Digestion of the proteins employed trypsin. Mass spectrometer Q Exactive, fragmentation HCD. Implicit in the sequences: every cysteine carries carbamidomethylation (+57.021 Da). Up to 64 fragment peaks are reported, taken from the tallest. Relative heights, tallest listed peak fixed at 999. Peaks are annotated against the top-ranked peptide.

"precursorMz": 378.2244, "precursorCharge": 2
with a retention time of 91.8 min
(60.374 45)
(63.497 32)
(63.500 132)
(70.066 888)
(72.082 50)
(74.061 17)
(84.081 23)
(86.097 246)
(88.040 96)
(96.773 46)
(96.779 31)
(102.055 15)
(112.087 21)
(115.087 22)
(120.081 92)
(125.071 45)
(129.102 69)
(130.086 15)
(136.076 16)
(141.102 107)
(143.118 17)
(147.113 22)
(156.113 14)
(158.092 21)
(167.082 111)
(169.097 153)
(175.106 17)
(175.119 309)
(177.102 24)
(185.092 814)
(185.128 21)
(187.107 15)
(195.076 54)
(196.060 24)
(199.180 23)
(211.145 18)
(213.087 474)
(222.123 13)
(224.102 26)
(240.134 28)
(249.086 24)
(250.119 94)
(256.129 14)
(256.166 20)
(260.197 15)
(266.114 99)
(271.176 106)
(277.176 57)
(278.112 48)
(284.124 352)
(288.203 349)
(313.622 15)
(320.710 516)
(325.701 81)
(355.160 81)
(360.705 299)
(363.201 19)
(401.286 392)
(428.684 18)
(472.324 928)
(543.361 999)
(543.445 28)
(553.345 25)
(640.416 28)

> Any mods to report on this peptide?
None to report.

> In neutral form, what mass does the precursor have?
Taking the proton mass 1.00728 off the m/z and then multiplying by 2 gives 754.434 Da.

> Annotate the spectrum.
Imm-P 70.07, Imm-L/I 86.10, a1 88.04, Imm-R-NH3 112.09, PA-CO internal 141.10, y1-NH3 158.09, PA internal 169.10, y1 175.12, a2 185.09, AI internal 185.13, b2-H2O 195.08, b2 213.09, PAA internal 240.13, a3 256.13, AAI internal 256.17, b3-H2O 266.11, y2-NH3 271.18, b3 284.12, y2 288.20, y6++ 320.71, b4 355.16, y3 401.29, y4 472.32, y5 543.36, y6 640.42

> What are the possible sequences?
DPAAILR
Match probability: 0.98

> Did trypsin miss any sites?
None present.

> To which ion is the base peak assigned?
The signal at m/z 543.361 is annotated y5: the last 5 residues (AAILR), charge 1+.

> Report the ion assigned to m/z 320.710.
m/z 320.710 is y6++: the last 6 residues (PAAILR), charge 2+.